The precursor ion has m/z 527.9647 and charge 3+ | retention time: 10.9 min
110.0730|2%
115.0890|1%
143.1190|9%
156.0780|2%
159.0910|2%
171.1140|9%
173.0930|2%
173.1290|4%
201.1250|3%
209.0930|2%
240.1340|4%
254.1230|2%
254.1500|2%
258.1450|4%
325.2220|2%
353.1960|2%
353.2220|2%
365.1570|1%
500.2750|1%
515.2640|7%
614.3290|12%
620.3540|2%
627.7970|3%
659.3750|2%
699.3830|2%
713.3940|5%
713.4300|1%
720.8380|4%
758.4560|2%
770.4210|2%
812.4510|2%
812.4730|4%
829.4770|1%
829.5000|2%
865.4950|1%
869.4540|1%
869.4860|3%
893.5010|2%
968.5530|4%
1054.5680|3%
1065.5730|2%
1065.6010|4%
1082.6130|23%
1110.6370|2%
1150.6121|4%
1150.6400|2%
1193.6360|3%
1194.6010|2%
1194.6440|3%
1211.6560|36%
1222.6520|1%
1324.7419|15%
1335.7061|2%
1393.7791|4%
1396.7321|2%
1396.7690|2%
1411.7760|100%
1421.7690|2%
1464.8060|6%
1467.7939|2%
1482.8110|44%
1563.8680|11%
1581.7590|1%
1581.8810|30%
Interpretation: VASLEGGRVVVGREPG
Conf.: near certain
Modifications: none
Theoretical neutral mass: 1580.8635 Da
Precursor error: +5.6 ppm
Matched intensity: 79%
Bonds covered: 10 of 15
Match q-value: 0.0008
Protein: Transmembrane protein 132A (TMEM132A, Q24JP5)
Observed mass: 1580.872 Da
Ions assigned: y(2) at 173.0930, y(5) at 515.2640, y(6) at 614.3290, y(7) at 713.3940, y(8) at 812.4730, y(11) at 1082.6130, y(12) at 1211.6560, y(13) at 1324.7419, y(14) at 1411.7760, y(15) at 1482.8110, b(2) at 171.1140, b(3) at 258.1450, b(5) at 500.2750, b(8) at 770.4210, b(9) at 869.4860, b(10) at 968.5530, y(12)-H2O at 1193.6360, y(15)-H2O at 1464.8060, b(3)-H2O at 240.1340, b(4)-H2O at 353.2220, a(2) at 143.1190, parent at 1581.8810, internal SL-CO at 173.1290, internal SL at 201.1250, y(12)-H2O M+1 at 1194.6440

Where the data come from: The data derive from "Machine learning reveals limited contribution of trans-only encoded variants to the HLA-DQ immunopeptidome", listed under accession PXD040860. The sample comes from Homo sapiens. The sample: run type: fraction series; strain: IHW09090; material: HLA-homozygous B lymphoblastoid cells; medium: RPMI with 15% fetal bovine serum and sodium pyruvate; extract: HLA-DQ-bound peptides (SPVL3 antibody affinity eluate); fraction: RP-HPLC fraction 18. The samples were not digested with a protease. Spectra from TripleTOF 5600.